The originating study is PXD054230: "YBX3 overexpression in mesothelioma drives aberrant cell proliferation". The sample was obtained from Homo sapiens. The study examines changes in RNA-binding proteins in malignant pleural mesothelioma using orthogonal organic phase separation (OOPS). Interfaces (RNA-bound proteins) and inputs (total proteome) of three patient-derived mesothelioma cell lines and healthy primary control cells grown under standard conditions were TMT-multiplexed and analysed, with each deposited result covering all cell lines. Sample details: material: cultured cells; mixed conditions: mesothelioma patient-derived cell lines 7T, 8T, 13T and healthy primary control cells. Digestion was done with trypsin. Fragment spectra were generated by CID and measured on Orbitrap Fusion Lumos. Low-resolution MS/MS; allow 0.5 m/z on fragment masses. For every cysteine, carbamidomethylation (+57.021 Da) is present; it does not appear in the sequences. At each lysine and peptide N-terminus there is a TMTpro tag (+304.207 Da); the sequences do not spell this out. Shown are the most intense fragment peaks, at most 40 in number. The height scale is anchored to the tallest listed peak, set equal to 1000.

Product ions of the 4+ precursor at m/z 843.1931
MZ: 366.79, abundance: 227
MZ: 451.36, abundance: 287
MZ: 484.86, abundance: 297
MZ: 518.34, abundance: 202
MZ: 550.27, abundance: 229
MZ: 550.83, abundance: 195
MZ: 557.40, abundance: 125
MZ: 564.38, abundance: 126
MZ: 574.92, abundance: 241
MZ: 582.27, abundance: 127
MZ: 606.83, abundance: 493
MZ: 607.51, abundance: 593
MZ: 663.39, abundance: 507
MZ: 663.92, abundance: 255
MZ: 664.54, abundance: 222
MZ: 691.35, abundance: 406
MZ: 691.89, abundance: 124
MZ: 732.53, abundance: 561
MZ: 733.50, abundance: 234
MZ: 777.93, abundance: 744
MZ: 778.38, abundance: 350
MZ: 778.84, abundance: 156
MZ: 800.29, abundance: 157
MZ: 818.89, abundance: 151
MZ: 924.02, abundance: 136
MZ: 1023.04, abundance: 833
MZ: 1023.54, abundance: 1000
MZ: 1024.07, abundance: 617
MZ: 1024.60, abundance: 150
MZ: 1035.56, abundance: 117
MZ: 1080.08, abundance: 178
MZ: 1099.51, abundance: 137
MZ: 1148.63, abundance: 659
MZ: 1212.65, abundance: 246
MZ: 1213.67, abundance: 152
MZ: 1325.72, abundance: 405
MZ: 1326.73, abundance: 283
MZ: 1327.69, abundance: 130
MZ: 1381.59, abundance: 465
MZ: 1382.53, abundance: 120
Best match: TEFTQGMILPTMN[+0.9840]GESVDPVGQPALK, 0.80
Assigned peaks:
  1023.04 y17++
  732.53 y4
  663.39 b9++
  606.83 b8++
  1325.72 b9
  484.86 b6++
  451.36 y1
  1326.73 b9 iso1
  1212.65 b8
  733.50 y4 iso1
  550.27 b7++
  366.79 y4++
  1213.67 b8 iso1
  1099.51 b7
  924.02 y15++
  564.38 y2
  557.40 y8++